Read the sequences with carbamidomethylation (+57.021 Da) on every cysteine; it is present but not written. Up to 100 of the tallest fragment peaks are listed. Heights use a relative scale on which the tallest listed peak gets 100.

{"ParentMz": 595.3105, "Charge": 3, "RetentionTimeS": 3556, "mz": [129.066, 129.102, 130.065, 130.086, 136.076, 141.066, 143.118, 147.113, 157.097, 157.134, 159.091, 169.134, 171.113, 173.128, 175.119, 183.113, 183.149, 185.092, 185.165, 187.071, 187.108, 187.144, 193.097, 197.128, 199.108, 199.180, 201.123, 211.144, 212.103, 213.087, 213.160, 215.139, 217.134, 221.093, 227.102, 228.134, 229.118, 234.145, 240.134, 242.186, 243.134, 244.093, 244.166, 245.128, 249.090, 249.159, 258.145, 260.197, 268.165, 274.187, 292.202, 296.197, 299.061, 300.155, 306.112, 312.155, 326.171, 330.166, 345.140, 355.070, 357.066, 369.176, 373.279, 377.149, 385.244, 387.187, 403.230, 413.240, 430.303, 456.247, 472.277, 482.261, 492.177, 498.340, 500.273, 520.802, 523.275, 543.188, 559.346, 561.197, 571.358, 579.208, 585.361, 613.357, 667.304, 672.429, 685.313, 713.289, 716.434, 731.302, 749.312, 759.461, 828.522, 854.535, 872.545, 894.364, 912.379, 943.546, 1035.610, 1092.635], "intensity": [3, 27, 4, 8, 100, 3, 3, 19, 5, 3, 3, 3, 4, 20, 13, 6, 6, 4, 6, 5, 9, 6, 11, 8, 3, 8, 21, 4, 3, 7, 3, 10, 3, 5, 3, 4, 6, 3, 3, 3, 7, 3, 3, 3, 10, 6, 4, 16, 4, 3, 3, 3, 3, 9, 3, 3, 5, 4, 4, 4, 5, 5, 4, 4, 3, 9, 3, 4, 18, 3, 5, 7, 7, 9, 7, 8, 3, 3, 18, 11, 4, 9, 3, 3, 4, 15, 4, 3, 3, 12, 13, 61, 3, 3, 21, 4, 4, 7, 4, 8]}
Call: M(+15.99)TGADSLGYLSLEGLLK (confidence 0.99)
Calculated monoisotopic mass: 1782.9074 Da | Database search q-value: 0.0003 | Measured neutral mass: 1782.910 Da
Fragment annotation: 147.113 [y1+], 260.197 [y2+], 373.279 [y3+], 187.144 [y3++], 430.303 [y4+], 559.346 [y5+], 672.429 [y6+], 759.461 [y7+], 872.545 [y8+], 1035.610 [y9+], 1092.635 [y10+], 249.090 [b2+], 306.112 [b3+], 377.149 [b4+], 492.177 [b5+], 579.208 [b6+], 749.312 [b8+], 912.379 [b9+], 129.102 [y1-H2O+], 130.086 [y1-NH3+], 242.186 [y2-H2O+], 854.535 [y8-H2O+], 185.092 [b2-CH4SO+], 561.197 [b6-H2O+], 685.313 [b8-CH4SO+], 731.302 [b8-H2O+], 894.364 [b9-H2O+], 221.093 [a2+], 129.066 [GA internal], 143.118 [LG-CO internal], 171.113 [LG internal], 173.128 [SL-CO internal], 183.113 [SL-H2O internal], 187.071 [AD internal], 201.123 [SL internal], 215.139 [LE-CO internal], 240.134 [SLG-H2O internal], 243.134 [LE internal], 244.093 [GAD internal], 258.145 [SLG internal], 300.155 [LEG internal], 312.155 [SLE-H2O internal], 330.166 [SLE internal], 345.140 [TGAD internal], 387.187 [ADSL internal], 413.240 [LEGL internal], 136.076 [immonium Y]

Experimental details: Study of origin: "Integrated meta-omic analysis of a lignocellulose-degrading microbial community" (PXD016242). Sample details: organism: SEM1b microbial consortium (Ruminiclostridium thermocellum, Coprothermobacter proteolyticus, Methanothermobacter thermautotrophicus and others); material: cells from culture; medium: spruce cellulose medium; time: 23 h. Cleaved with trypsin. Data were collected with HCD fragmentation on Q Exactive.